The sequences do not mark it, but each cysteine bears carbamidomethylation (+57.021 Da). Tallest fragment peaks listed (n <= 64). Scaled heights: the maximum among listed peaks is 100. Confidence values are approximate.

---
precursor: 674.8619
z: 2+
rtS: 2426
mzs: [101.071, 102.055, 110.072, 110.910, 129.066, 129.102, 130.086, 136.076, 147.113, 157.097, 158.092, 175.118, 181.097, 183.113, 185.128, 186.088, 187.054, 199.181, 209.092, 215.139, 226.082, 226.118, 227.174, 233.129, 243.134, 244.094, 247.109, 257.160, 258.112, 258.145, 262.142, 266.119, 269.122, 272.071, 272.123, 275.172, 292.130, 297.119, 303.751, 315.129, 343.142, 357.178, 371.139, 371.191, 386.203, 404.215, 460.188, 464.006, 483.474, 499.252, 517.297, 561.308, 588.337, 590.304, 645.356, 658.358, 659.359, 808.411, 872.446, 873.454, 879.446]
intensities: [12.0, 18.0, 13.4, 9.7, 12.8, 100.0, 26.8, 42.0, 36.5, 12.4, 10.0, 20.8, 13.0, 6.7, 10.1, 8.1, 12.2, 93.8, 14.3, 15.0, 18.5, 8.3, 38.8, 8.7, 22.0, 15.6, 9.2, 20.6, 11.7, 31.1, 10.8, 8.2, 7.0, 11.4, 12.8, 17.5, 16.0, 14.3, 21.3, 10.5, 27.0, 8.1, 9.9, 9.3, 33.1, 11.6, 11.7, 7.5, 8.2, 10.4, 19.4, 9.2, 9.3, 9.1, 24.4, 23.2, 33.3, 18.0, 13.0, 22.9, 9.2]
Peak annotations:
mz,ion
147.113,y1 +K
275.172,y2 +Q
404.215,y3 +E
517.297,y4 +I
588.337,y5 +A
645.356,y6 +G
808.411,y7 +Y
879.446,y8 +A
227.174,b2 +IL
129.102,y1-18
130.086,y1-17
257.160,y2-18
258.145,y2-17
386.203,y3-18
199.181,a2
292.130,internal AYG
297.119,internal ENA-18
315.129,internal ENA
357.178,internal LEN
371.191,internal IEQ
101.071,Imm-Q
102.055,Imm-E
136.076,Imm-Y
Putative peptide: ILENAYGAIEQK
Match probability: 0.99
Modified residues: none | Calculated mass: 1347.7034 Da | Error: +4.3 ppm | Cleavages seen: 9 of 11 | Precursor neutral mass: 1347.709 Da

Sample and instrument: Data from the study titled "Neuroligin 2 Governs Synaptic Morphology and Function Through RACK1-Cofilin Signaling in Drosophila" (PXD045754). Organism of origin: Drosophila melanogaster. Recorded for this sample: extract: affinity pull-down. Enzymatic digestion was performed using trypsin. Mass spectrometer Q Exactive, fragmentation HCD.